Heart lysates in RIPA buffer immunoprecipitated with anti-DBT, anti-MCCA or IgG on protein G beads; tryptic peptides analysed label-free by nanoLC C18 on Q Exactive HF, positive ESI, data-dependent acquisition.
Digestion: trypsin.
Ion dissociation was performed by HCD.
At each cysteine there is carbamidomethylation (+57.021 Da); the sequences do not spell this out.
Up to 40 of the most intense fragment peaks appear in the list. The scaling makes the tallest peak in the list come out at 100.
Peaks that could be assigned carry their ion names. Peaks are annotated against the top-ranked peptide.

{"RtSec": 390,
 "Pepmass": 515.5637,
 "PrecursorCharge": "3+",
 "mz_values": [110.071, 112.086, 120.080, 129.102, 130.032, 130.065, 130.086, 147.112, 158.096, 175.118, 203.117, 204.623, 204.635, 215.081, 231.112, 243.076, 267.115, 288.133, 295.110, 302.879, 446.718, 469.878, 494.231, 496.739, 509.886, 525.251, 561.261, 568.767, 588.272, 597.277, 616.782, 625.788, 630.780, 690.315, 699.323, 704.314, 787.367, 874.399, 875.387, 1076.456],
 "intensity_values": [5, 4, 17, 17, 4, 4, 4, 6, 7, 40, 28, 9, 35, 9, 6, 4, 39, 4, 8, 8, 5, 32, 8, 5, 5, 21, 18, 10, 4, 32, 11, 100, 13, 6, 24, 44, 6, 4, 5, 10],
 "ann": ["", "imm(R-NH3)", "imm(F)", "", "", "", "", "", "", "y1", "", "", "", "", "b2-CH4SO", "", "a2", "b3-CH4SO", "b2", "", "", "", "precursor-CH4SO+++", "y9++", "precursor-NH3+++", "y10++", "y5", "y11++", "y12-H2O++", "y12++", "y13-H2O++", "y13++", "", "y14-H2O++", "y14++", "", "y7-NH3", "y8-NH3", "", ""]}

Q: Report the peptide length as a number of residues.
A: It contains 15 residues.

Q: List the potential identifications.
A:
1. M(+15.99)FGGSGTSSRPSSN(+0.98)R 98%

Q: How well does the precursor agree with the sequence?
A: The deviation from the calculated m/z of 515.5634 is +0.5 ppm.